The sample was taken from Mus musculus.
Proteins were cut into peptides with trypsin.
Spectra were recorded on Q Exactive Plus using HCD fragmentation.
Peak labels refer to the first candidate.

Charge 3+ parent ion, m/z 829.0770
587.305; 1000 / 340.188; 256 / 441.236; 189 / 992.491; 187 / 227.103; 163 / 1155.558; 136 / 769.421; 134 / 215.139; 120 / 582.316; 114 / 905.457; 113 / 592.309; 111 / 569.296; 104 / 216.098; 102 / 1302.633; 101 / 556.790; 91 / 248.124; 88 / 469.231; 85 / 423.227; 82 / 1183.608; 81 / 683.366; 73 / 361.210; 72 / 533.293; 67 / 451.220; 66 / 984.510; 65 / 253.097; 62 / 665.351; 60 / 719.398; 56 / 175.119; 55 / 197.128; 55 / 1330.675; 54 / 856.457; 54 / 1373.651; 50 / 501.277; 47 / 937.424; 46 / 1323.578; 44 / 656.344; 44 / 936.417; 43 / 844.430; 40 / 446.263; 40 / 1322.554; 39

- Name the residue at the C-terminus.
  K = lysine.

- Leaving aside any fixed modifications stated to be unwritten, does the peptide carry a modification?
  No, there is none to report.

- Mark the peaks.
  {"y4": 446.263, "y5": 533.293, "b10²⁺": 556.790, "b5": 569.296, "b11²⁺": 592.309, "b6": 656.344, "y7": 719.398, "b7": 769.421, "b8": 856.457, "y9": 905.457, "b9": 984.510, "y10": 992.491, "y11": 1155.558, "b11": 1183.608, "y12": 1302.633, "b12": 1330.675, "y13": 1373.651}

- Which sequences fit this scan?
  RPVDTSISQQAFYSGESVSAVEK
Confidence in the match: highly likely, 90%
Could also be: none